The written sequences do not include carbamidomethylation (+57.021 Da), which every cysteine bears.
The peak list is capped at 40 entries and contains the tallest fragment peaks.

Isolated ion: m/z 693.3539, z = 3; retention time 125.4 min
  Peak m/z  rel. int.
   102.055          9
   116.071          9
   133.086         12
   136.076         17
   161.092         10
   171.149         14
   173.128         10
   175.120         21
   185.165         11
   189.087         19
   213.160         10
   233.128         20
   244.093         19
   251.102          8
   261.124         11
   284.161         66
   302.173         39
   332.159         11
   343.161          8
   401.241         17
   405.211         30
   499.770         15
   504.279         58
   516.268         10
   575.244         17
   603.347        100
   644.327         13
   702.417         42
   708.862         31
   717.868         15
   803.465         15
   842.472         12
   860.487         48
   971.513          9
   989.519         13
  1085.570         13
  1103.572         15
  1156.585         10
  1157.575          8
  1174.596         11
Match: STLVDQPYANEGTVVVTER, probability 0.99
PTMs: none
Chemical formula: C89H144N24O33
Mass error: +3.4 ppm
Explained intensity: 88%
Bonds covered: 13 of 18
Order not shown by the fragments: S1-T2, P7-A9, N10-E11, T17-E18
Assignments: 102.055 E immonium; 136.076 Y immonium; 161.092 a2; 175.120 y1; 185.165 internal LV-CO; 189.087 b2; 213.160 internal LV; 233.128 internal PY-CO; 244.093 internal DQ; 261.124 internal PY; 284.161 b3-H2O; 302.173 b3; 332.159 internal PYA; 343.161 internal VDQ; 401.241 b4; 405.211 y3; 504.279 y4; 516.268 b5; 575.244 internal PYANE; 603.347 y5; 644.327 b6; 702.417 y6; 708.862 y13-H2O^2; 717.868 y13^2; 803.465 y7; 842.472 y8-H2O; 860.487 y8; 971.513 y9-H2O; 1085.570 y10-H2O; 1103.572 y10; 1157.575 y11-NH3

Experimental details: The specimen is from Homo sapiens. The sample: material: colorectal tissue, microdissected cells (FFPE); clinical group: adenoma. Ion dissociation was performed by HCD.